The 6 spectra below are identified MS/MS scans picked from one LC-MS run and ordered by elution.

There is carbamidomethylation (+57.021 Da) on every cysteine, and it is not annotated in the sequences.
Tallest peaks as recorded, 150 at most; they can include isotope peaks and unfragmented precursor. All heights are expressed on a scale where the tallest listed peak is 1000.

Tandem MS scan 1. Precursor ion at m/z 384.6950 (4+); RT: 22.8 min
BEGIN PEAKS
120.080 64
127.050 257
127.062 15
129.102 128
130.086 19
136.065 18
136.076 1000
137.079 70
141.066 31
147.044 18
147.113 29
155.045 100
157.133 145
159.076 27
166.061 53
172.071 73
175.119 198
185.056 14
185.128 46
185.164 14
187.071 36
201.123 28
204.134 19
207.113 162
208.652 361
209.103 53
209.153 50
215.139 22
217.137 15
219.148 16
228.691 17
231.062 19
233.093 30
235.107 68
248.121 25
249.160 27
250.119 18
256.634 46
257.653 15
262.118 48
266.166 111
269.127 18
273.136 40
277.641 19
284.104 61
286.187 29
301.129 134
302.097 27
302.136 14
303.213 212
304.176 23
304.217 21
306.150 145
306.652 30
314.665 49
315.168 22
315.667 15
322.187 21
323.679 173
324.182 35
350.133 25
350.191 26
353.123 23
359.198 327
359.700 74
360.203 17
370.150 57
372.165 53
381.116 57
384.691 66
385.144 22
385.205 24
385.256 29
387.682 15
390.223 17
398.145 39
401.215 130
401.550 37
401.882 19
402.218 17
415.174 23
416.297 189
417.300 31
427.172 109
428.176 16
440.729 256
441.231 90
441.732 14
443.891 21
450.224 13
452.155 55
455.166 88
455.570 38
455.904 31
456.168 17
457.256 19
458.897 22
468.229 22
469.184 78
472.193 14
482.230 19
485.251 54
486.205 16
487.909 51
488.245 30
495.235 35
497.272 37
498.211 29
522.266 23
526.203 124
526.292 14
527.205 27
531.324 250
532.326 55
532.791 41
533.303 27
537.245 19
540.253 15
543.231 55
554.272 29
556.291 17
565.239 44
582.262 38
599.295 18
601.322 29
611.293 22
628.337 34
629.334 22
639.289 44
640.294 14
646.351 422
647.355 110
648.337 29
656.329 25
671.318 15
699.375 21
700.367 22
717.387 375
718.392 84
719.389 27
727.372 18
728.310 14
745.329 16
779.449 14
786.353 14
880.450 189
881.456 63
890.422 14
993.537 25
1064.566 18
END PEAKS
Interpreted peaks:
- immonium Y, 136.076
- immonium Y M+1, 137.079
- b2-NH3, 155.045
- internal-AI-CO, 157.133
- internal-AD-CO, 159.076
- b2, 172.071
- y1, 175.119
- internal-AI, 185.128
- internal-AD, 187.071
- internal-YA-CO, 207.113
- y3++, 208.652
- internal-HA, 209.103
- y3++ M+1, 209.153
- internal-DD, 231.062
- internal-YA, 235.107
- y4-NH3++, 257.653
- y4++, 266.166
- internal-YH-CO, 273.136
- y2-NH3, 286.187
- internal-YH, 301.129
- internal-ADD, 302.097
- y2, 303.213
- y2 M+1, 304.217
- internal-HAI, 322.187
- y5++, 323.679
- y5++ M+1, 324.182
- internal-YAD, 350.133
- y6-H2O++, 350.191
- y6++, 359.198
- y6++ M+1, 359.700
- y6++ M+2, 360.203
- internal-YHA, 372.165
- y10+++, 401.215
- y10+++ M+1, 401.550
- y10+++ M+2, 401.882
- y10+++ M+3, 402.218
- internal-NYH, 415.174
- y3, 416.297
- y3 M+1, 417.300
- y7++, 440.729
- y7++ M+1, 441.231
- y7++ M+2, 441.732
- b4-NH3, 455.166
- y11+++, 455.570
- y11+++ M+1, 455.904
- b4-NH3 M+1, 456.168
- b4, 472.193
- internal-YHAI, 485.251
- y8++, 497.272
- b5-NH3, 526.203
- b5-NH3 M+1, 527.205
- y4, 531.324
- y4 M+1, 532.326
- y9++, 532.791
- b5, 543.231
- y10++, 601.322
- y5-H2O, 628.337
- b6-NH3, 639.289
- b6-NH3 M+1, 640.294
- y5, 646.351
- y5 M+1, 647.355
- y6-H2O, 699.375
- y6-NH3, 700.367
- y6, 717.387
- y6 M+1, 718.392
- y6 M+2, 719.389
- y7, 880.450
- y7 M+1, 881.456
- b8, 890.422
- y8, 993.537
- y9, 1064.566
Possible identities:
1. GNYHAIYADDLKR, 0.99
Modifications: none | Formula: C68H102N20O21 | Backbone bonds with an ion: 11 of 12 | Species: Sus scrofa | Measured neutral mass: 1534.751 Da

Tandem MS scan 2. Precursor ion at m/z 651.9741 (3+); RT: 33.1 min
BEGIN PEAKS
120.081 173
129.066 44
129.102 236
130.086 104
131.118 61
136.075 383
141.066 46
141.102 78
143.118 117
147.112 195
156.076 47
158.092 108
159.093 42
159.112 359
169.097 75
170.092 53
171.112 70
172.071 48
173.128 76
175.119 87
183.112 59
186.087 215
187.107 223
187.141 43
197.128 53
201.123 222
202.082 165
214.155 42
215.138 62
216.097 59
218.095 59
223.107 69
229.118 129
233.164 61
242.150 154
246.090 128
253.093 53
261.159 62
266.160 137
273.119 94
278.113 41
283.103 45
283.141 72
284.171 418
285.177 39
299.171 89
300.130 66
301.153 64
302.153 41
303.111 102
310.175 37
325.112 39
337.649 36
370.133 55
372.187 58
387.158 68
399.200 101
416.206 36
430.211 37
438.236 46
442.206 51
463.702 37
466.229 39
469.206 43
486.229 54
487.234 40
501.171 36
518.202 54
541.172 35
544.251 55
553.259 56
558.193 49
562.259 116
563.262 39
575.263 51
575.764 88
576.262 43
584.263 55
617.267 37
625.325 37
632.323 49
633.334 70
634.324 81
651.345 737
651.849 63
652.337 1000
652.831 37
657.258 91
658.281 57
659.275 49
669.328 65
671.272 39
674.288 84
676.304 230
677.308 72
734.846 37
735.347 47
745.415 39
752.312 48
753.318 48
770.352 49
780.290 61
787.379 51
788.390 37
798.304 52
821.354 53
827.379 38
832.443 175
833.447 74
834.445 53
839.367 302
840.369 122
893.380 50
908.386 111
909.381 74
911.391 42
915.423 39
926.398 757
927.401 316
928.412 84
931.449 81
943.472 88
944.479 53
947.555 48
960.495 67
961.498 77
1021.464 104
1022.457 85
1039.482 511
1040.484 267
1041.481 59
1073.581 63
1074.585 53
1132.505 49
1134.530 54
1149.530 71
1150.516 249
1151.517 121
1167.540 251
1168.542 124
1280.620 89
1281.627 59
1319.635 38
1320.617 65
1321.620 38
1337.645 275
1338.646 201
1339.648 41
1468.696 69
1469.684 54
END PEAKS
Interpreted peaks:
- y1-H2O, 129.102
- y1-NH3, 130.086
- immonium Y, 136.075
- internal-GL-CO, 143.118
- y1, 147.112
- internal-NA-CO, 158.092
- a2, 159.112
- b2-H2O, 169.097
- internal-GL, 171.112
- internal-LS-CO, 173.128
- internal-LS-H2O, 183.112
- internal-NA, 186.087
- b2, 187.107
- internal-LS, 201.123
- internal-SN, 202.082
- internal-LQ-CO, 214.155
- internal-NM-CO, 218.095
- internal-LQ, 242.150
- internal-NM, 246.090
- internal-DH, 253.093
- y2-H2O, 266.160
- y4-NH3++, 273.119
- internal-YN, 278.113
- b3-H2O, 283.141
- y2, 284.171
- y2 M+1, 285.177
- internal-GLQ, 299.171
- internal-NAN, 300.130
- b3, 301.153
- internal-MGL, 302.153
- internal-NMG, 303.111
- b4, 372.187
- y3, 399.200
- internal-MGLQ, 430.211
- y7++, 463.702
- b5-NH3, 469.206
- b5, 486.229
- y4-H2O, 544.251
- y4, 562.259
- y4 M+1, 563.262
- y9-H2O++, 575.263
- y9-NH3++, 575.764
- y9-NH3++ M+1, 576.262
- b6, 617.267
- b7-NH3, 657.258
- y5-NH3, 659.275
- y11++, 669.328
- b7, 674.288
- y5, 676.304
- y5 M+1, 677.308
- y12++, 734.846
- y12++ M+1, 735.347
- b8-NH3, 770.352
- b8, 787.379
- b8 M+1, 788.390
- y6-H2O, 821.354
- y14++, 827.379
- y6, 839.367
- y6 M+1, 840.369
- y7-H2O, 908.386
- y7, 926.398
- y7 M+1, 927.401
- y7 M+2, 928.412
- y8-H2O, 1021.464
- y8, 1039.482
- y8 M+1, 1040.484
- y8 M+2, 1041.481
- y9-H2O, 1149.530
- y9-NH3, 1150.516
- y9-NH3 M+1, 1151.517
- y9, 1167.540
- y9 M+1, 1168.542
- y10, 1280.620
- y10 M+1, 1281.627
- y11-H2O, 1319.635
- y11-NH3, 1320.617
- y11-NH3 M+1, 1321.620
- y11, 1337.645
- y11 M+1, 1338.646
- y11 M+2, 1339.648
- y12, 1468.696
Possible identities:
1. VSNANMGLQLSYNYDHK, 0.99
Modifications: none | Formula: C84H128N24O28S | Backbone bonds with an ion: 15 of 16 | Measured neutral mass: 1952.900 Da

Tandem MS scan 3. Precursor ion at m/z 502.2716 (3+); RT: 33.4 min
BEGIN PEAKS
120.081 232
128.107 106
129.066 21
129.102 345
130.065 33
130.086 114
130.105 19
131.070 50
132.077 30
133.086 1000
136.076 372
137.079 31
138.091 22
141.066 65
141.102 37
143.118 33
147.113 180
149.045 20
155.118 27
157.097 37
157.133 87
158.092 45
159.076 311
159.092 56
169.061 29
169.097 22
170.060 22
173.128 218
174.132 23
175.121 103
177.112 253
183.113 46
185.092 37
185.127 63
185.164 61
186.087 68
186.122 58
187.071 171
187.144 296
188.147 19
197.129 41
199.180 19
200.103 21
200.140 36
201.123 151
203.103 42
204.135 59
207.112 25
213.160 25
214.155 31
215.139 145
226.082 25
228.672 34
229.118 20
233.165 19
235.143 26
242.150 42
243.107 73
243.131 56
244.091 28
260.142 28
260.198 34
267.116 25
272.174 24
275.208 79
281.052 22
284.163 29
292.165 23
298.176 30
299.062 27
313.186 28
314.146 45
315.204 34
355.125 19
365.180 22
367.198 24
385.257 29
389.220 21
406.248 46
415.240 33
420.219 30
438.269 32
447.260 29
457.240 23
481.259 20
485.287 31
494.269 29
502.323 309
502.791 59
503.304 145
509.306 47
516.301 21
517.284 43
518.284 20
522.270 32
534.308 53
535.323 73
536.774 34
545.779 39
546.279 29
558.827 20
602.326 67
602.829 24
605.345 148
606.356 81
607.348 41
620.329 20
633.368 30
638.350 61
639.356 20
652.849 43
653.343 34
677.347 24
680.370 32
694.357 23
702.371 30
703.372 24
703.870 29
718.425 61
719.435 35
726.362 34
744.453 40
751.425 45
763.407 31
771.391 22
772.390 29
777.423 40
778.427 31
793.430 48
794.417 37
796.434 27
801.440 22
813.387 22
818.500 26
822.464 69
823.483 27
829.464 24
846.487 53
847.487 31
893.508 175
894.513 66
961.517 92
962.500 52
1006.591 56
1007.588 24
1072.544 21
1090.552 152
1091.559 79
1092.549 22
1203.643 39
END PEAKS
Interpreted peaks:
- y1-H2O, 129.102
- y1-NH3, 130.086
- y1-H2O M+1, 130.105
- y1, 147.113
- a2, 173.128
- a2 M+1, 174.132
- b2-H2O, 183.113
- b2, 201.123
- y2, 275.208
- b3-H2O, 284.163
- internal-QLA, 313.186
- y3-NH3, 389.220
- y3, 406.248
- y8++, 481.259
- y4-H2O, 516.301
- y4-NH3, 517.284
- y4-NH3 M+1, 518.284
- y4, 534.308
- y9-H2O++, 536.774
- y9++, 545.779
- y9++ M+1, 546.279
- y10++, 602.326
- y10++ M+1, 602.829
- y5, 605.345
- y11++, 652.849
- y6, 718.425
- y6 M+1, 719.435
- y7-NH3, 829.464
- y7, 846.487
- y7 M+1, 847.487
- y8, 961.517
- y9-H2O, 1072.544
- y9, 1090.552
- y9 M+1, 1091.559
- y10, 1203.643
Possible identities:
1. VTTLEDQLAQMKK, 0.99
Modifications: none | Formula: C64H113N17O22S | Backbone bonds with an ion: 11 of 12 | Measured neutral mass: 1503.793 Da

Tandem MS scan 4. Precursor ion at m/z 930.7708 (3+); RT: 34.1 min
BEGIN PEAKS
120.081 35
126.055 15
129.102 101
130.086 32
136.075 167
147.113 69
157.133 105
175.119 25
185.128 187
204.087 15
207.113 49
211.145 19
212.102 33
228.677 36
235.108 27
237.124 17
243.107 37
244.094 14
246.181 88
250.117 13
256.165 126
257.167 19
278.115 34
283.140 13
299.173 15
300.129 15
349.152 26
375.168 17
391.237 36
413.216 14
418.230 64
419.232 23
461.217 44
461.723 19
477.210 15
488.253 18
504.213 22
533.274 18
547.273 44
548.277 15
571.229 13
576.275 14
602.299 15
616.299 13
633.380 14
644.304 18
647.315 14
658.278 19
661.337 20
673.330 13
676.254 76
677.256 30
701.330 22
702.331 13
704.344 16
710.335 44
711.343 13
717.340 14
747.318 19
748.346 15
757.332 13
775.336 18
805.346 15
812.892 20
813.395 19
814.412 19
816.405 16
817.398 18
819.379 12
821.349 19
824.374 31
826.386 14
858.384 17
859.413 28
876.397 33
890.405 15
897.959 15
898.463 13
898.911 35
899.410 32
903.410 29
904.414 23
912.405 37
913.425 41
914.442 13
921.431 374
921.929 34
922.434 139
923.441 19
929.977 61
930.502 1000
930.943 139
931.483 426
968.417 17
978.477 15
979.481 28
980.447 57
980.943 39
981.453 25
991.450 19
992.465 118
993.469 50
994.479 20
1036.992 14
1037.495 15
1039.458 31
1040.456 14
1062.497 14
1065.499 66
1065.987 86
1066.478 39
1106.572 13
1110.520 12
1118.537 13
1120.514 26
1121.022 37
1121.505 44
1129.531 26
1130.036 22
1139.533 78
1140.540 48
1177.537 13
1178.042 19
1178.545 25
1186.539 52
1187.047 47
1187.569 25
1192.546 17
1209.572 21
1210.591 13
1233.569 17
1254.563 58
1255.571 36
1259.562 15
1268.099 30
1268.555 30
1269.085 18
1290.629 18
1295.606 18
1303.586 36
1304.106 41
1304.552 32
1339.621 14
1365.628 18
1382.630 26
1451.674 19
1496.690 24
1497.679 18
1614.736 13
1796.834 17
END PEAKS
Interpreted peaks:
- immonium F, 120.081
- y1-H2O, 129.102
- y1-NH3, 130.086
- immonium Y, 136.075
- y1, 147.113
- a2, 157.133
- b2, 185.128
- internal-AY-CO, 207.113
- internal-PN, 212.102
- internal-AY, 235.108
- internal-NQ, 243.107
- internal-QD, 244.094
- y2, 246.181
- internal-YN-CO, 250.117
- b3, 256.165
- b3 M+1, 257.167
- internal-YN, 278.115
- internal-APN, 283.140
- internal-QGL, 299.173
- internal-NQG, 300.129
- internal-AYN, 349.152
- internal-PNY, 375.168
- internal-NQGL, 413.216
- y4, 418.230
- y4 M+1, 419.232
- y8++, 461.217
- y8++ M+1, 461.723
- internal-AYNQ, 477.210
- internal-PNYE, 504.213
- b5, 533.274
- y5, 547.273
- y5 M+1, 548.277
- b6-NH3, 644.304
- b6, 661.337
- internal-PNYEGD, 676.254
- internal-PNYEGD M+1, 677.256
- b7-NH3, 701.330
- b7-NH3 M+1, 702.331
- y6, 710.335
- y6 M+1, 711.343
- y14++, 812.892
- y14++ M+1, 813.395
- b8-NH3, 814.412
- b15-H2O++, 817.398
- y7, 824.374
- b15++, 826.386
- y16-NH3++, 890.405
- y16++, 898.911
- y16++ M+1, 899.410
- y8-H2O, 903.410
- y8-H2O M+1, 904.414
- y8, 921.431
- y8 M+1, 922.434
- y8 M+2, 923.441
- y17++, 980.447
- y17++ M+1, 980.943
- y17++ M+2, 981.453
- y9, 992.465
- y9 M+1, 993.469
- y9 M+2, 994.479
- y18++, 1036.992
- y18++ M+1, 1037.495
- y19++, 1065.499
- y20-H2O++, 1120.514
- y20-H2O++ M+1, 1121.022
- y10-H2O, 1121.505
- y20++, 1129.531
- y20++ M+1, 1130.036
- y10, 1139.533
- y10 M+1, 1140.540
- y21-H2O++, 1177.537
- y21-H2O++ M+1, 1178.042
- y21-H2O++ M+2, 1178.545
- y21++, 1186.539
- y21++ M+1, 1187.047
- y11, 1254.563
- y11 M+1, 1255.571
- y22-NH3++, 1259.562
- y22++, 1268.099
- y23++, 1303.586
- y12, 1382.630
- y13, 1496.690
- y16, 1796.834
Possible identities:
1. LAAYNQGLYGDKNQDFAPNYEGDVK, 0.99
Modifications: none | Formula: C124H180N32O42 | Backbone bonds with an ion: 21 of 24 | Measured neutral mass: 2789.291 Da

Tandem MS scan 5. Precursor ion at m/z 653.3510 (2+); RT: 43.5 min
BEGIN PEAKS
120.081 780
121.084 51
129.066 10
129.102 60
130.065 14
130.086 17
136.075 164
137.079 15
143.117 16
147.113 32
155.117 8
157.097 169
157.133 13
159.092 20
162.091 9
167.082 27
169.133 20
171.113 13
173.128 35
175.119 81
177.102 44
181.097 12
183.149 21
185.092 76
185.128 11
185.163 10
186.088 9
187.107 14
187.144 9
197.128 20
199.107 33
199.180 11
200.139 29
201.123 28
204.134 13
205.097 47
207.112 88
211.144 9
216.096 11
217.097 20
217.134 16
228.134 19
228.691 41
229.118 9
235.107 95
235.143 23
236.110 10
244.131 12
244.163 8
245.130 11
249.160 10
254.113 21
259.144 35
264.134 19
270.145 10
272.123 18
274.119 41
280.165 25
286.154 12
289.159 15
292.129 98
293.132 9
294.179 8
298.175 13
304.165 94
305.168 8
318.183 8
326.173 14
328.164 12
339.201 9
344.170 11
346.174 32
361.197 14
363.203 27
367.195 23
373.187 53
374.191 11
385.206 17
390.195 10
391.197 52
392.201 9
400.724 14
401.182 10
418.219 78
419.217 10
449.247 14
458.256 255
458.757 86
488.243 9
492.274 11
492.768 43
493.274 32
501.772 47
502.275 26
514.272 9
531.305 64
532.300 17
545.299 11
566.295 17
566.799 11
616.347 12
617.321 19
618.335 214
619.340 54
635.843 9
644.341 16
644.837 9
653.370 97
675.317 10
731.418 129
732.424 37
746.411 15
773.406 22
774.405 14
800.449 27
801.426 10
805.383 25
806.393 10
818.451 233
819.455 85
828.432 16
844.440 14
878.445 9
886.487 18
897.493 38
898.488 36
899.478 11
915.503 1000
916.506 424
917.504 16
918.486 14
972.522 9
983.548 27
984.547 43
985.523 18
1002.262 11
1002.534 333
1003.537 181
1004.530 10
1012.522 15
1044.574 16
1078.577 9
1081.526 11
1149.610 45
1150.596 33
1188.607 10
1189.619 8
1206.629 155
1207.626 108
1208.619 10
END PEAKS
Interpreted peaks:
- immonium F, 120.081
- immonium F M+1, 121.084
- a2, 129.102
- internal-LG-CO, 143.117
- b2, 157.097
- immonium W, 159.092
- internal-SP-H2O, 167.082
- internal-LG, 171.113
- internal-SL-CO, 173.128
- y1, 175.119
- internal-GF-CO, 177.102
- internal-SP, 185.092
- internal-SL, 201.123
- internal-GF, 205.097
- internal-FS-CO, 207.112
- internal-FS-H2O, 217.097
- internal-FS, 235.107
- internal-FS M+1, 236.110
- internal-SPS-H2O, 254.113
- internal-SPS, 272.123
- internal-GFS-H2O, 274.119
- internal-PSL-H2O, 280.165
- b3-H2O, 286.154
- internal-GFS, 292.129
- internal-GFS M+1, 293.132
- internal-PSL, 298.175
- b3, 304.165
- b3 M+1, 305.168
- y2-NH3, 344.170
- y2, 361.197
- a4, 363.203
- b4-H2O, 373.187
- b4-H2O M+1, 374.191
- internal-SPSL, 385.206
- b4, 391.197
- b4 M+1, 392.201
- y7-H2O++, 400.724
- y3, 418.219
- y8-H2O++, 449.247
- y8++, 458.256
- y8++ M+1, 458.757
- y9-H2O++, 492.768
- y9-H2O++ M+1, 493.274
- y9++, 501.772
- y9++ M+1, 502.275
- y4-NH3, 514.272
- y4, 531.305
- y10-H2O++, 566.295
- y10-H2O++ M+1, 566.799
- y5, 618.335
- y5 M+1, 619.340
- p-H2O++, 644.341
- p-H2O++ M+1, 644.837
- y6, 731.418
- y6 M+1, 732.424
- y7-NH3, 801.426
- y7, 818.451
- y7 M+1, 819.455
- y8-H2O, 897.493
- y8, 915.503
- y8 M+1, 916.506
- y8 M+2, 917.504
- y9, 1002.534
- y9 M+1, 1003.537
- y10, 1149.610
- y11-H2O, 1188.607
- y11-H2O M+1, 1189.619
- y11, 1206.629
- y11 M+1, 1207.626
- y11 M+2, 1208.619
Possible identities:
1. VGFSPSLSLGWR, 0.99
Modifications: none | Formula: C61H92N16O16 | Backbone bonds with an ion: 11 of 11 | Measured neutral mass: 1304.687 Da

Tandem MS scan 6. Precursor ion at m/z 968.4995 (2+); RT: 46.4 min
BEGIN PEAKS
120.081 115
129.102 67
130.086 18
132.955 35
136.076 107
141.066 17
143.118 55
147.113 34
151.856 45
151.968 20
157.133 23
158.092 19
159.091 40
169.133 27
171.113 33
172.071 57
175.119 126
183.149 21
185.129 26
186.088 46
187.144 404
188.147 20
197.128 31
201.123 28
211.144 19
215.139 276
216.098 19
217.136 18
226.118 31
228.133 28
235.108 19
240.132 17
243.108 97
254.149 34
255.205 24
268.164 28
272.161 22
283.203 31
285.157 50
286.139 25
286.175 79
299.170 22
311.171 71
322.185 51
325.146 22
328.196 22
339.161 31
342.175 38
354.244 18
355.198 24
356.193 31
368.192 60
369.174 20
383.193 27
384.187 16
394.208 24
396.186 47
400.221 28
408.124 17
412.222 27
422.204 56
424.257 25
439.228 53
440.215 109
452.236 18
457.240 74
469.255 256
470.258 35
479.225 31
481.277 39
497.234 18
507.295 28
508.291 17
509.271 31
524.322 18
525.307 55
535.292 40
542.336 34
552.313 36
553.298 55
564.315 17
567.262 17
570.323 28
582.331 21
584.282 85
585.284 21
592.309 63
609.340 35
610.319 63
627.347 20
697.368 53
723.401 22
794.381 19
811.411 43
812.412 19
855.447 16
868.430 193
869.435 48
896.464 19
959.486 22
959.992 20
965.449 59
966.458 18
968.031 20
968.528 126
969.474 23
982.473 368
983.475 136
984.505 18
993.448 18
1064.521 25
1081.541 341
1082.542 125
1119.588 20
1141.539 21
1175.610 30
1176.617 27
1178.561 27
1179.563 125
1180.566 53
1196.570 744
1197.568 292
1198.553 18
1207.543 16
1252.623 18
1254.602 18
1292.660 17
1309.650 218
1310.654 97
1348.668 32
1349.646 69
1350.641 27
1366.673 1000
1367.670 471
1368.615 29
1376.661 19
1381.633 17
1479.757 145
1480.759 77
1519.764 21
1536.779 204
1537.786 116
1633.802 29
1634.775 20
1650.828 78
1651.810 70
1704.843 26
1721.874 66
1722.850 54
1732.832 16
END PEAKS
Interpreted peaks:
- immonium F, 120.081
- internal-GL-CO, 143.118
- internal-LA-CO, 157.133
- y1-NH3, 158.092
- internal-GL, 171.113
- internal-NG, 172.071
- y1, 175.119
- internal-LA, 185.129
- internal-AN, 186.088
- a2, 187.144
- a2 M+1, 188.147
- b2-H2O, 197.128
- b2, 215.139
- internal-NL, 228.133
- internal-ANG, 243.108
- b3-H2O, 268.164
- internal-NGL, 285.157
- internal-GID, 286.139
- b3, 286.175
- internal-LAN, 299.170
- y2, 322.185
- internal-NGLG, 342.175
- internal-LANG, 356.193
- b4-NH3, 383.193
- b4, 400.221
- b5-H2O, 439.228
- b5-NH3, 440.215
- b5, 457.240
- y3, 469.255
- y3 M+1, 470.258
- b6-H2O, 552.313
- b6-NH3, 553.298
- b6, 570.323
- y4, 584.282
- y4 M+1, 585.284
- b7-H2O, 609.340
- b7-NH3, 610.319
- b7, 627.347
- y5, 697.368
- b8-NH3, 723.401
- y6-NH3, 794.381
- y6, 811.411
- y6 M+1, 812.412
- y7, 868.430
- y7 M+1, 869.435
- p-H2O++, 959.486
- p-H2O++ M+1, 959.992
- y8-NH3, 965.449
- y8-NH3 M+1, 966.458
- y8, 982.473
- y8 M+1, 983.475
- y9-NH3, 1064.521
- y9, 1081.541
- y9 M+1, 1082.542
- y10-H2O, 1178.561
- y10, 1196.570
- y10 M+1, 1197.568
- y11, 1309.650
- y11 M+1, 1310.654
- y12-H2O, 1348.668
- y12-NH3, 1349.646
- y12-NH3 M+1, 1350.641
- y12, 1366.673
- y12 M+1, 1367.670
- y13, 1479.757
- y13 M+1, 1480.759
- y14-NH3, 1519.764
- y14, 1536.779
- y14 M+1, 1537.786
- y15-NH3, 1633.802
- y15, 1650.828
- y16-NH3, 1704.843
Possible identities:
1. TLANGLGIDVNGNLDFFR, 0.99
Modifications: none | Formula: C86H134N24O27 | Backbone bonds with an ion: 16 of 17 | Measured neutral mass: 1934.984 Da

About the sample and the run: The protease used was trypsin. Instrument: Q Exactive HF (fragmentation by HCD).